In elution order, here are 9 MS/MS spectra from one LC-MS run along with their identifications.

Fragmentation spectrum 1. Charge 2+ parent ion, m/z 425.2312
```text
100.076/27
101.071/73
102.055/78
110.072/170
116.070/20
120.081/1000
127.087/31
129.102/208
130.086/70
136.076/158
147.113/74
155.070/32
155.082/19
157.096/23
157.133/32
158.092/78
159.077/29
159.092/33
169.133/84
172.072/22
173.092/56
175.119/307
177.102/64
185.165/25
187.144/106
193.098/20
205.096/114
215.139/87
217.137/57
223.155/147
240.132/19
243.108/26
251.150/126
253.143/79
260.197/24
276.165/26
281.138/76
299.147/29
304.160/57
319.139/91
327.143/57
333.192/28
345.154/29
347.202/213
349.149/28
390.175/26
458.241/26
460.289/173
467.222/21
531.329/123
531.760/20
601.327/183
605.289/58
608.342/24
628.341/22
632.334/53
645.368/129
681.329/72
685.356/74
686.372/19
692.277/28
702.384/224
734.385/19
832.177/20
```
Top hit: FGNAIATR
Assignment confidence: 99%
Next best: nothing close
PTMs: none | Chemical formula: C37H60N12O11 | Theoretical neutral mass: 848.4505 Da | Observed mass: 848.448 Da | Residues whose order the peaks leave open: none
What each peak is:
| m/z | ion |
|---|---|
| 120.081 | immonium F |
| 155.082 | internal AT-H2O |
| 158.092 | y1-NH3 |
| 172.072 | internal GN |
| 173.092 | internal AT |
| 175.119 | y1 |
| 177.102 | a2 |
| 205.096 | b2 |
| 243.108 | internal GNA |
| 276.165 | y2 |
| 319.139 | b3 |
| 347.202 | y3 |
| 390.175 | b4 |
| 460.289 | y4 |
| 531.329 | y5 |
| 628.341 | y6-NH3 |
| 645.368 | y6 |
| 685.356 | y7-NH3 |
| 702.384 | y7 |

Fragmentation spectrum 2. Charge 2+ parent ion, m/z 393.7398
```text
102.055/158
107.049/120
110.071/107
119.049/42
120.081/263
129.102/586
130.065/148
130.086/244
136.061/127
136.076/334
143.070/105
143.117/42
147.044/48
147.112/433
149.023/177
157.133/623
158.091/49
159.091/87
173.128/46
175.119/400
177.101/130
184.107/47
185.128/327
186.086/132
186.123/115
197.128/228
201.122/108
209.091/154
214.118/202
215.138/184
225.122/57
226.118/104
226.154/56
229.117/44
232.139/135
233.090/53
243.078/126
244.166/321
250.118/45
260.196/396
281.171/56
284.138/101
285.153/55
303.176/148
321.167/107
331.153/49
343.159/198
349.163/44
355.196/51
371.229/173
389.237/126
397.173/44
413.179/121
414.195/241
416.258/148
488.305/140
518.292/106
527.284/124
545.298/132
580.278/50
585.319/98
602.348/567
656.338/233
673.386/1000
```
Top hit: IANVEIK
Assignment confidence: 99%
Next best: nothing close
PTMs: none | Chemical formula: C35H63N9O11 | Theoretical neutral mass: 785.4647 Da | Observed mass: 785.465 Da | Residues whose order the peaks leave open: none
What each peak is:
| m/z | ion |
|---|---|
| 102.055 | immonium E |
| 129.102 | y1-H2O |
| 130.086 | y1-NH3 |
| 147.112 | y1 |
| 157.133 | a2 |
| 185.128 | b2 |
| 260.196 | y2 |
| 285.153 | internal ANV |
| 343.159 | internal NVE |
| 371.229 | y3-H2O |
| 389.237 | y3 |
| 414.195 | internal ANVE |
| 488.305 | y4 |
| 527.284 | b5 |
| 585.319 | y5-NH3 |
| 602.348 | y5 |
| 673.386 | y6 |

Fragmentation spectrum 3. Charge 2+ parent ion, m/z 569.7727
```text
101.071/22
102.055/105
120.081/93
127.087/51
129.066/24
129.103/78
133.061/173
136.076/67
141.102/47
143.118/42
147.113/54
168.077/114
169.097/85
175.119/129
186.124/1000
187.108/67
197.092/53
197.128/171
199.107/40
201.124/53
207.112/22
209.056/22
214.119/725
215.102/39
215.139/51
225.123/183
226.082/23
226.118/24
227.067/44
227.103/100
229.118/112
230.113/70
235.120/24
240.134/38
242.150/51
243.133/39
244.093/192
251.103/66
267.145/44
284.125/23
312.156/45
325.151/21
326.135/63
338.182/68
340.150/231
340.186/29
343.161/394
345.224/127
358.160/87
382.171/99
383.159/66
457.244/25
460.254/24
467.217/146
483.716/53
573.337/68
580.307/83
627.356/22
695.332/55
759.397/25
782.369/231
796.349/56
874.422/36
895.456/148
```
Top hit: DQLSDIEYR
Assignment confidence: 99%
Next best: nothing close
PTMs: none | Chemical formula: C48H75N13O19 | Theoretical neutral mass: 1137.5302 Da | Observed mass: 1137.531 Da | Residues whose order the peaks leave open: D1-Q2
What each peak is:
| m/z | ion |
|---|---|
| 101.071 | immonium Q |
| 102.055 | immonium E |
| 136.076 | immonium Y |
| 175.119 | y1 |
| 226.082 | b2-H2O |
| 227.067 | b2-NH3 |
| 244.093 | b2 |
| 338.182 | y2 |
| 340.150 | b3-NH3 |
| 358.160 | internal DIE |
| 467.217 | y3 |
| 580.307 | y4 |
| 695.332 | y5 |
| 782.369 | y6 |
| 895.456 | y7 |

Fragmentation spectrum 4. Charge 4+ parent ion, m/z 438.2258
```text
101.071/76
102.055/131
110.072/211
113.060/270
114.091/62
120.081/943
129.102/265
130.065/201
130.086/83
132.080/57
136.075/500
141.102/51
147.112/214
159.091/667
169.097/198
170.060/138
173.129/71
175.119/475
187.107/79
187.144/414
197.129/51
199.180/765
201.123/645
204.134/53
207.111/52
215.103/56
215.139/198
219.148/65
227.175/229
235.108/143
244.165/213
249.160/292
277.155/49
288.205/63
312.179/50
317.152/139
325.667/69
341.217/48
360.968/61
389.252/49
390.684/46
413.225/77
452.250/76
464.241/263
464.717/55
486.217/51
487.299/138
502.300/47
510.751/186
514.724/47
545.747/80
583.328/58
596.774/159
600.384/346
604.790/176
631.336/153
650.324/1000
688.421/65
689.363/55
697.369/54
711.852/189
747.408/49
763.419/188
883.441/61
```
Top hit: VDITLSTHDANGLTHR
Assignment confidence: 90%
Next best: nothing close
PTMs: none | Chemical formula: C73H120N24O26 | Theoretical neutral mass: 1748.8806 Da | Observed mass: 1748.874 Da | Residues whose order the peaks leave open: V1-D2, T4-L5, S6-T7, D9-A10, G12-L13
What each peak is:
| m/z | ion |
|---|---|
| 110.072 | immonium H |
| 175.119 | y1 |
| 187.107 | a2 |
| 215.103 | b2 |
| 312.179 | y2 |
| 413.225 | y3 |
| 510.751 | y9 2+ |
| 583.328 | y5 |
| 604.790 | y11 2+ |
| 697.369 | y6 |
| 711.852 | y13 2+ |
| 883.441 | y8 |

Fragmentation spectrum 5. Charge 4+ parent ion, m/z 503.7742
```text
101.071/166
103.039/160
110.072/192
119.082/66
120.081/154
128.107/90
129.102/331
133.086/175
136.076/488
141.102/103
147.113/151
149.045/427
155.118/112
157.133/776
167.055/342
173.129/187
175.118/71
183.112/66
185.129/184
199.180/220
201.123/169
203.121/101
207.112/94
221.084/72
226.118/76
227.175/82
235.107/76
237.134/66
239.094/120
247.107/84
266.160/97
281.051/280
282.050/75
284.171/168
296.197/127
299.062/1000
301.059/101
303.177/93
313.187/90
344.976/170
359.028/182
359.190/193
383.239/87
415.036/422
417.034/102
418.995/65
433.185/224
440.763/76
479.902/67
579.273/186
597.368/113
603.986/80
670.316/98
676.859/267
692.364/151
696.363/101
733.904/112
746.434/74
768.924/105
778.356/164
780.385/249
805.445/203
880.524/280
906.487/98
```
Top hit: AIQYAIDNDKPSVTIVHK
Assignment confidence: 99%
Next best: nothing close
PTMs: none | Chemical formula: C90H146N24O28 | Theoretical neutral mass: 2011.0738 Da | Observed mass: 2011.068 Da | Residues whose order the peaks leave open: A1-I2, A5-I6, D7-K10, P11-V13, T14-I15
What each peak is:
| m/z | ion |
|---|---|
| 101.071 | immonium Q |
| 110.072 | immonium H |
| 129.102 | y1-H2O |
| 136.076 | immonium Y |
| 147.113 | y1 |
| 157.133 | a2 |
| 185.129 | b2 |
| 266.160 | y2-H2O |
| 284.171 | y2 |
| 313.187 | b3 |
| 383.239 | y3 |
| 440.763 | y8 2+ |
| 597.368 | y5 |
| 676.859 | y12 2+ |
| 768.924 | y14 2+ |
| 880.524 | y8 |

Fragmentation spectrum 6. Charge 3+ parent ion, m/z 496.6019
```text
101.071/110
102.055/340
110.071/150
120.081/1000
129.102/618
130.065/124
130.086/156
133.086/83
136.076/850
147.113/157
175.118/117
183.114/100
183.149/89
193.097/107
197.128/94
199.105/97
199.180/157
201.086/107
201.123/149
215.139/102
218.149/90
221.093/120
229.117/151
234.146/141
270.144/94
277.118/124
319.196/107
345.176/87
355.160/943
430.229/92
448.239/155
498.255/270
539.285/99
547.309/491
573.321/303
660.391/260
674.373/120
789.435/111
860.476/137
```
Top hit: LIDQSAAEIVETAK
Assignment confidence: 98%
Next best: nothing close
PTMs: none | Chemical formula: C64H110N16O24 | Theoretical neutral mass: 1486.7879 Da | Observed mass: 1486.784 Da | Residues whose order the peaks leave open: L1-A6
What each peak is:
| m/z | ion |
|---|---|
| 101.071 | immonium Q |
| 102.055 | immonium E |
| 129.102 | y1-H2O |
| 130.086 | y1-NH3 |
| 147.113 | y1 |
| 199.180 | a2 |
| 201.123 | y2-NH3 |
| 218.149 | y2 |
| 319.196 | y3 |
| 430.229 | y4-H2O |
| 448.239 | y4 |
| 539.285 | b5-H2O |
| 547.309 | y5 |
| 660.391 | y6 |
| 789.435 | y7 |
| 860.476 | y8 |

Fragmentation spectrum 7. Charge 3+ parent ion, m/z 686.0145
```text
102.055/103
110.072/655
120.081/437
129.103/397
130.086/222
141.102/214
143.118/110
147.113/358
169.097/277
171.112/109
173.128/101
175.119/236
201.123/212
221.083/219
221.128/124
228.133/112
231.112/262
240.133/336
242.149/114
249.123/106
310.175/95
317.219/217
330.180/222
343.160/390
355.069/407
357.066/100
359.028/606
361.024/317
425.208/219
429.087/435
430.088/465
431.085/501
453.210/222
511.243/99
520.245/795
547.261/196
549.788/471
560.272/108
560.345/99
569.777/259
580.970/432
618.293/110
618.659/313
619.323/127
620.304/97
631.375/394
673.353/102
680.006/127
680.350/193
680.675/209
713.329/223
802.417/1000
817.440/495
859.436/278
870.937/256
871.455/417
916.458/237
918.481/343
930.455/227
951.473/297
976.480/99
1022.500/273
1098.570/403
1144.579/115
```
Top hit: SDLHSLRDDVTGEATAAGLK
Assignment confidence: 90%
Next best: nothing close
PTMs: none | Chemical formula: C85H142N26O33 | Theoretical neutral mass: 2055.0233 Da | Observed mass: 2055.022 Da | Residues whose order the peaks leave open: S1-D2, S5-D9, G12-E13, T15-A17, G18-L19
What each peak is:
| m/z | ion |
|---|---|
| 102.055 | immonium E |
| 110.072 | immonium H |
| 129.103 | y1-H2O |
| 130.086 | y1-NH3 |
| 147.113 | y1 |
| 242.149 | internal AGL |
| 317.219 | y3 |
| 453.210 | b4 |
| 511.243 | b9-H2O 2+ |
| 520.245 | b9 2+ |
| 560.345 | y6 |
| 569.777 | b10 2+ |
| 580.970 | y17 3+ |
| 618.659 | y18 3+ |
| 620.304 | b11 2+ |
| 631.375 | y7 |
| 680.006 | p-H2O 3+ |
| 680.350 | p-NH3 3+ |
| 713.329 | b13 2+ |
| 802.417 | y16 2+ |
| 817.440 | y9 |
| 870.937 | y17 2+ |
| 918.481 | y10 |
| 976.480 | y19-NH3 2+ |

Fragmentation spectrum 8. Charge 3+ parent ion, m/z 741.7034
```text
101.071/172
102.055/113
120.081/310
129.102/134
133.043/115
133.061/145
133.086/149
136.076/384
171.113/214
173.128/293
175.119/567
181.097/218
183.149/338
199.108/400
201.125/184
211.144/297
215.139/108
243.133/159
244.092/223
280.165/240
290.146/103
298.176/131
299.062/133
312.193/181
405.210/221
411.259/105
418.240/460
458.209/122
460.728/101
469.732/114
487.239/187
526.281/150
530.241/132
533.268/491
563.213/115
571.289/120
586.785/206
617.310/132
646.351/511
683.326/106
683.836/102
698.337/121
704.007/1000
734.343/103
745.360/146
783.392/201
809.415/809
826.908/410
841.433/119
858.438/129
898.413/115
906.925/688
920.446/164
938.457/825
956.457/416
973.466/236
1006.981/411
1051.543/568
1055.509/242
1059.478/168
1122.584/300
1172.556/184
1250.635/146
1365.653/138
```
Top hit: IPTVC(cam)SSLDQALEYLDKDR
Assignment confidence: 99%
Next best: nothing close
PTMs: carbamidomethylation on C5 | Chemical formula: C95H155N25O34S | Theoretical neutral mass: 2222.0889 Da | Observed mass: 2222.088 Da | Residues whose order the peaks leave open: none
What each peak is:
| m/z | ion |
|---|---|
| 101.071 | immonium Q |
| 102.055 | immonium E |
| 133.043 | immonium C(cam) |
| 136.076 | immonium Y |
| 171.113 | internal PT-CO |
| 173.128 | internal TV-CO |
| 175.119 | y1 |
| 181.097 | internal PT-H2O |
| 183.149 | a2 |
| 199.108 | internal PT |
| 201.125 | internal TV |
| 211.144 | b2 |
| 215.139 | internal LE-CO |
| 243.133 | internal LE |
| 244.092 | internal DQ |
| 280.165 | internal PTV-H2O |
| 290.146 | y2 |
| 298.176 | internal PTV |
| 312.193 | b3 |
| 405.210 | y6 2+ |
| 411.259 | b4 |
| 418.240 | y3 |
| 458.209 | internal PTVC(cam) |
| 460.728 | y7-H2O 2+ |
| 469.732 | y7 2+ |
| 533.268 | y4 |
| 571.289 | b5 |
| 617.310 | y10-NH3 2+ |
| 646.351 | y5 |
| 704.007 | y18 3+ |
| 745.360 | b7 |
| 783.392 | y13 2+ |
| 809.415 | y6 |
| 826.908 | y14 2+ |
| 858.438 | b8 |
| 898.413 | y15-NH3 2+ |
| 906.925 | y15 2+ |
| 920.446 | y7-H2O |
| 938.457 | y7 |
| 956.457 | y16 2+ |
| 973.466 | b9 |
| 1006.981 | y17 2+ |
| 1051.543 | y8 |
| 1055.509 | y18 2+ |
| 1122.584 | y9 |
| 1172.556 | b11 |
| 1250.635 | y10 |
| 1365.653 | y11 |

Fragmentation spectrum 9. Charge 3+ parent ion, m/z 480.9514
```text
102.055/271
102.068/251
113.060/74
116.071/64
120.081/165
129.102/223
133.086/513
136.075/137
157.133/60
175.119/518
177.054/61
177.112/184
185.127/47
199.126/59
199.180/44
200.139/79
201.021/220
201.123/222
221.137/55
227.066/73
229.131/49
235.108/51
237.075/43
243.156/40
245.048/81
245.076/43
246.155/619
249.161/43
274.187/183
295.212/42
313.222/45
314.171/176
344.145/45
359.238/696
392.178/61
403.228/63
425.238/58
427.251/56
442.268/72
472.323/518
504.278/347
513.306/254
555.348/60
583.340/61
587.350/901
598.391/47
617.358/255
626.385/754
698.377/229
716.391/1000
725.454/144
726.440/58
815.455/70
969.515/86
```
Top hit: AKLEALVEDLIAR
Assignment confidence: 99%
Next best: nothing close
PTMs: none | Chemical formula: C64H113N17O20 | Theoretical neutral mass: 1439.8348 Da | Observed mass: 1439.832 Da | Residues whose order the peaks leave open: A1-K2
What each peak is:
| m/z | ion |
|---|---|
| 102.055 | immonium E |
| 157.133 | internal AL-CO |
| 175.119 | y1 |
| 185.127 | internal AL |
| 200.139 | b2 |
| 227.066 | internal ED-H2O |
| 229.131 | y2-NH3 |
| 245.076 | internal ED |
| 246.155 | y2 |
| 295.212 | b3-H2O |
| 313.222 | b3 |
| 314.171 | internal LEA |
| 344.145 | internal VED |
| 359.238 | y3 |
| 425.238 | b4-NH3 |
| 427.251 | internal LEAL |
| 442.268 | b4 |
| 472.323 | y4 |
| 513.306 | b5 |
| 587.350 | y5 |
| 598.391 | a6 |
| 626.385 | b6 |
| 698.377 | y6-H2O |
| 716.391 | y6 |
| 725.454 | b7 |
| 815.455 | y7 |
| 969.515 | b9 |

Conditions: Digestion of the proteins employed trypsin. Run on Q Exactive HF, fragmented with HCD.